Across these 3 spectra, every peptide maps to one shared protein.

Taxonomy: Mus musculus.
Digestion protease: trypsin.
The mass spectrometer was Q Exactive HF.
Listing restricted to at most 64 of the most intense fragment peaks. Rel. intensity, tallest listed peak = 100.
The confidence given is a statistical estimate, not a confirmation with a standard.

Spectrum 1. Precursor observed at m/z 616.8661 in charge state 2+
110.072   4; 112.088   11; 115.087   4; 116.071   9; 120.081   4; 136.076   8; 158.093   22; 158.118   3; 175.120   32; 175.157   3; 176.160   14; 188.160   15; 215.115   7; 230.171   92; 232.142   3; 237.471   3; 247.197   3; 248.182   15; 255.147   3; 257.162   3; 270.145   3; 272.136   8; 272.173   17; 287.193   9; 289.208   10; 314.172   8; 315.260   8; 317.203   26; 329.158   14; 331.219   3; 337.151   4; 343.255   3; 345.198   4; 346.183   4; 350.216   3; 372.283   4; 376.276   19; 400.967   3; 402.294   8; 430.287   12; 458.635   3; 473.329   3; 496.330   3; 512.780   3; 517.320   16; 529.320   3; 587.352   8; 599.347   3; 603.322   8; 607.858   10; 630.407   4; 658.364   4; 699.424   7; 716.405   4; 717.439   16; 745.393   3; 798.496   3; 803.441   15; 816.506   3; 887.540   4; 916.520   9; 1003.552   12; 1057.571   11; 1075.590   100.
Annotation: 346.183 -> y4, 603.322 -> y7 +SVA, 716.405 -> y8 +I, 803.441 -> y9 +S, 916.520 -> y10 +I, 317.203 -> b1 +[+229.1629]-S, 430.287 -> b2 +I, 517.320 -> b3 +S, 630.407 -> b4 +I, 717.439 -> b5 +S, 816.506 -> b6 +V, 887.540 -> b7 +A, 329.158 -> y4-17, 699.424 -> b5-18, 798.496 -> b6-18, 289.208 -> a1, 402.294 -> a2, 607.858 -> parent-18^2+, 112.088 -> Imm-R-17, 230.171 -> intact tag
Putative IDs: {"[+229.1629]-SISISVARGGG": "99%"}

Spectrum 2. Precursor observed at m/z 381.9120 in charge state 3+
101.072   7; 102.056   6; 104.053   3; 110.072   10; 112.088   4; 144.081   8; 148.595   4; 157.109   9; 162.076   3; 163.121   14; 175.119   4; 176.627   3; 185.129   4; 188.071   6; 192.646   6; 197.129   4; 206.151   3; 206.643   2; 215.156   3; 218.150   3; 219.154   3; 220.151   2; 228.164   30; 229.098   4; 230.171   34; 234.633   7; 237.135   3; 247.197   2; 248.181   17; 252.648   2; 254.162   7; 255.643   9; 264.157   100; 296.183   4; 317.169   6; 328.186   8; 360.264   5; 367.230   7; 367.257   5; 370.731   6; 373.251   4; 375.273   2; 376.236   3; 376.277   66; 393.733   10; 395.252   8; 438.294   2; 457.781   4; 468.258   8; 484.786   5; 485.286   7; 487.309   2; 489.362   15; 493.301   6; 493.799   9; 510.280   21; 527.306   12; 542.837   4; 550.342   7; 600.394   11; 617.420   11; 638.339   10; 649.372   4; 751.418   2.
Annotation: 376.277 -> y1 +K[+229.1629], 489.362 -> y2 +L, 617.420 -> y3 +Q, 157.109 -> b2^2+ +RR, 206.643 -> b3^2+ +V, 527.306 -> b4 +D, 264.157 -> b4^2+, 328.186 -> b5^2+ +Q, 600.394 -> y3-17, 296.183 -> b2-17, 148.595 -> b2-17^2+, 395.252 -> b3-17, 510.280 -> b4-17, 255.643 -> b4-17^2+, 638.339 -> b5-17, 751.418 -> b6-17, 376.236 -> parent-17^3+, 101.072 -> Imm-Q, 112.088 -> Imm-R-17, 230.171 -> intact tag
Putative IDs: {"RRVDQLK[+229.1629]": "98%"}

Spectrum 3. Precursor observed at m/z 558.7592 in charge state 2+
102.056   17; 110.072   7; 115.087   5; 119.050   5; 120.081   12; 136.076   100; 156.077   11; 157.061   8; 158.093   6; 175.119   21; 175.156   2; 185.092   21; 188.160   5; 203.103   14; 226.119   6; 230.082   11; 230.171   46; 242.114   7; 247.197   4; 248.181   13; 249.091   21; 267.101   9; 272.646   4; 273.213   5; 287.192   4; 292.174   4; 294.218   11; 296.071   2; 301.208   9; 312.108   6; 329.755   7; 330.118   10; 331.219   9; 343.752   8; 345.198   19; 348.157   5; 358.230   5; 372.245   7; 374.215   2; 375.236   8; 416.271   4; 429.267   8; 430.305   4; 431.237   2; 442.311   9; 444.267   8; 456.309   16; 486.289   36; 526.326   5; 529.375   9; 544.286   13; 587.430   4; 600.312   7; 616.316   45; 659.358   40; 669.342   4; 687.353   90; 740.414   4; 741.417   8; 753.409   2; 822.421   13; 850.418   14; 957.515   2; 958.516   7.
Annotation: 267.101 -> y2 +M[+15.9949]T, 345.198 -> b1 +[+229.1629]-D, 444.267 -> b2 +V, 616.316 -> b4 +DG, 687.353 -> b5 +A, 850.418 -> b6 +Y, 102.056 -> y1-18, 203.103 -> y2-64, 249.091 -> y2-18, 669.342 -> b5-18, 416.271 -> a2, 659.358 -> a5, 822.421 -> a6, 136.076 -> Imm-Y, 230.171 -> intact tag
Putative IDs: {"[+229.1629]-DVDGAYM[+15.9949]T": "98%"}

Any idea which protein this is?
Keratin, type II cytoskeletal 1 (KRT1, P04264, Homo sapiens).

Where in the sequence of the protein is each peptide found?
SISISVARGGG (75-85), RRVDQLK (240-246), DVDGAYMT (290-297).

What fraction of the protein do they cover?
They cover 4% of the protein, 26 of its 644 residues.